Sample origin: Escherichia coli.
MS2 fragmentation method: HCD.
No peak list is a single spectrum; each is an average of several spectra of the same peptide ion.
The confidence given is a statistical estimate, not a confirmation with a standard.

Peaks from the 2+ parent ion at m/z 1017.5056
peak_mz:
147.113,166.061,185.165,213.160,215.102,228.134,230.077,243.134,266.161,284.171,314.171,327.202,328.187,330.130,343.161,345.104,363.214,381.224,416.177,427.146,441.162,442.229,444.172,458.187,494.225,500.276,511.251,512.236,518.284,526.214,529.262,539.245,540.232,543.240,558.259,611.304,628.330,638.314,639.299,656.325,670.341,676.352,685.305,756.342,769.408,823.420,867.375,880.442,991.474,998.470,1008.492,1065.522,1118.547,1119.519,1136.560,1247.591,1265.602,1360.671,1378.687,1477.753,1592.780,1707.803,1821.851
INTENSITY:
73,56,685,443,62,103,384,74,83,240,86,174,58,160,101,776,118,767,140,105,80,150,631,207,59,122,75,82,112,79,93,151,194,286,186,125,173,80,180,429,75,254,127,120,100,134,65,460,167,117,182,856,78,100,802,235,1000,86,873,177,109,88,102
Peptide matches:
1. VINDDVIEAGQGFGTHPHK | 99%
Chemical formula: C89H136N26O29 | Order not fixed by the main ion series: V1-I2, G14-T15
Fragment matches: 147.113 y1, 284.171 y2, 381.224 y3, 518.284 y4, 676.352 y6, 823.420 y7, 880.442 y8, 1008.492 y9, 1065.522 y10, 1136.560 y11, 1265.602 y12, 1378.687 y13, 1477.753 y14, 1592.780 y15, 1707.803 y16, 1821.851 y17, 213.160 b2, 327.202 b3, 442.229 b4, 656.325 b6, 769.408 b7, 266.161 y2-H2O, 363.214 y3-H2O, 500.276 y4-H2O, 991.474 y9-NH3, 1118.547 y11-H2O, 1247.591 y12-H2O, 1360.671 y13-H2O, 539.245 b5-H2O, 540.232 b5-NH3, 638.314 b6-H2O, 639.299 b6-NH3, 185.165 a2, 628.330 a6, 215.102 int. DV, 228.134 int. IN, 230.077 int. ND, 243.134 int. IE, 314.171 int. IEA, 328.187 int. DVI, 330.130 int. DDV, 343.161 int. IND, 345.104 int. NDD, 444.172 int. NDDV, 458.187 int. INDD